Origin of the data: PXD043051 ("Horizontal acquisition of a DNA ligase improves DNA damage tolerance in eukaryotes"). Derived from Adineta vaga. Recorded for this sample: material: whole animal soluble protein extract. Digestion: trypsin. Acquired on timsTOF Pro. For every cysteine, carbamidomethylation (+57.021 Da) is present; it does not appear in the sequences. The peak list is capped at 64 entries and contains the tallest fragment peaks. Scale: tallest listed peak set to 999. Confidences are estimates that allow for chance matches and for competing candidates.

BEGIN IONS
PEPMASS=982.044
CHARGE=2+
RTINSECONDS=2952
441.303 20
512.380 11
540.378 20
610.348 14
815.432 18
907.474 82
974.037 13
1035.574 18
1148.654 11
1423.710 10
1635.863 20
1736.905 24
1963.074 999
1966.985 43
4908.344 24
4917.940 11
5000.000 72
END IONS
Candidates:
  IITLVCDIKPEAHINAR, 0.99
Mods: only the fixed ones
Calculated mass: 1962.0721 Da
Explained intensity: 89%
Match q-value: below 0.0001
Protein match: V-type proton ATPase subunit G (BJG266_LOCUS3637, A0A815R235)
Position in protein: 98-114
Peak annotations: 610.348 y5; 907.474 y8; 1035.574 y9; 1148.654 y10; 1423.710 y12; 1635.863 y14; 1736.905 y15; 441.303 b4; 540.378 b5; 815.432 b7; 512.380 a5; 1963.074 prec